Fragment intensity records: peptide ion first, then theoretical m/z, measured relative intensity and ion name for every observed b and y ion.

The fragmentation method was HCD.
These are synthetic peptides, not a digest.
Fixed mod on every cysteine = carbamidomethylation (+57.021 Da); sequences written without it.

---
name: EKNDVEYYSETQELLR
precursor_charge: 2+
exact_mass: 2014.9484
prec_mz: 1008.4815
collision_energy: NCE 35
masses: [175.119, 258.145, 288.203, 372.188, 401.287, 487.215, 530.330, 586.283, 658.388, 759.436, 888.479, 975.511, 1138.574, 1301.637, 1430.680, 1529.748, 1644.775, 1758.818]
heights: [46, 12, 20, 13, 19, 20, 9, 7, 10, 32, 17, 75, 95, 98, 100, 33, 23, 23]
ion: ["y(1)+", "b(2)+", "y(2)+", "b(3)+", "y(3)+", "b(4)+", "y(4)+", "b(5)+", "y(5)+", "y(6)+", "y(7)+", "y(8)+", "y(9)+", "y(10)+", "y(11)+", "y(12)+", "y(13)+", "y(14)+"]

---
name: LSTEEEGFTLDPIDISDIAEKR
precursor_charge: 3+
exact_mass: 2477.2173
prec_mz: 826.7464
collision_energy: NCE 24
masses: [175.119, 201.123, 431.214, 503.294, 560.256, 628.846, 686.359, 689.299, 731.405, 742.901, 793.425, 818.437, 866.959, 895.470, 931.521, 959.991, 1024.513, 1046.548, 1089.034, 1139.558, 1183.074, 1256.684]
heights: [18, 31, 9, 7, 11, 40, 32, 14, 12, 24, 65, 56, 40, 100, 20, 74, 47, 24, 21, 17, 18, 17]
ion: ["y(1)+", "b(2)+", "b(4)+", "y(4)+", "b(5)+", "y(11)++", "y(12)++", "b(6)+", "y(6)+", "y(13)++", "y(14)++", "y(7)+", "y(15)++", "y(16)++", "y(8)+", "y(17)++", "y(18)++", "y(9)+", "y(19)++", "y(20)++", "y(21)++", "y(11)+"]

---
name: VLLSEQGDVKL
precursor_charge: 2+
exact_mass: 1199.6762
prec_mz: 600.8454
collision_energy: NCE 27
masses: [132.102, 213.160, 260.197, 326.244, 359.265, 394.711, 413.276, 438.227, 474.292, 494.769, 531.314, 535.298, 542.318, 551.311, 659.372, 670.377, 727.398, 788.415, 842.425, 875.447, 941.494, 988.531, 1101.615]
heights: [2, 68, 14, 9, 9, 1, 3, 1, 1, 15, 9, 1, 3, 6, 9, 2, 1, 14, 6, 67, 5, 100, 11]
ion: ["y(1)+", "b(2)+", "y(2)+", "b(3)+", "y(3)+", "y(7)++", "b(4)+", "y(8)++", "y(4)+", "y(9)++", "y(5)+", "b(10)++", "b(5)+", "y(10)++", "y(6)+", "b(6)+", "b(7)+", "y(7)+", "b(8)+", "y(8)+", "b(9)+", "y(9)+", "y(10)+"]

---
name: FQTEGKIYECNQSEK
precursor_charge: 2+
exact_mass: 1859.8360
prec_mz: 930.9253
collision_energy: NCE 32
masses: [147.113, 276.134, 363.187, 377.182, 491.246, 506.225, 605.289, 649.806, 678.317, 691.341, 742.838, 765.320, 793.351, 793.362, 804.425, 857.391, 894.362, 967.488, 1057.426, 1096.531, 1170.510, 1256.562, 1298.604, 1355.626, 1484.669, 1585.695, 1585.716]
heights: [14, 74, 26, 21, 9, 4, 12, 3, 10, 15, 4, 42, 31, 31, 30, 3, 47, 9, 100, 10, 72, 3, 12, 52, 17, 46, 46]
ion: ["y(1)+", "b(2)+", "y(3)+", "b(3)+", "y(4)+", "b(4)+", "y(5)+", "y(10)++", "y(11)++", "b(6)+", "y(12)++", "y(6)+", "b(13)++", "y(13)++", "b(7)+", "y(14)++", "y(7)+", "b(8)+", "y(8)+", "b(9)+", "y(9)+", "b(10)+", "y(10)+", "y(11)+", "y(12)+", "b(13)+", "y(13)+"]

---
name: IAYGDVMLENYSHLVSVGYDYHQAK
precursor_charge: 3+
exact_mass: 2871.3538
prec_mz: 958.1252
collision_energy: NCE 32
masses: [147.113, 185.128, 346.208, 348.192, 405.213, 483.267, 520.240, 646.331, 761.358, 924.421, 981.442, 1005.471, 1062.013, 1080.511, 1127.533, 1167.543, 1263.092, 1264.083, 1266.611, 1379.695, 1516.754]
heights: [9, 100, 27, 8, 7, 30, 21, 51, 22, 15, 65, 18, 22, 20, 27, 78, 11, 71, 47, 20, 9]
ion: ["y(1)+", "b(2)+", "y(3)+", "b(3)+", "b(4)+", "y(4)+", "b(5)+", "y(5)+", "y(6)+", "y(7)+", "y(8)+", "y(17)++", "y(18)++", "y(9)+", "y(19)++", "y(10)+", "y(22)++", "b(22)++", "y(11)+", "y(12)+", "y(13)+"]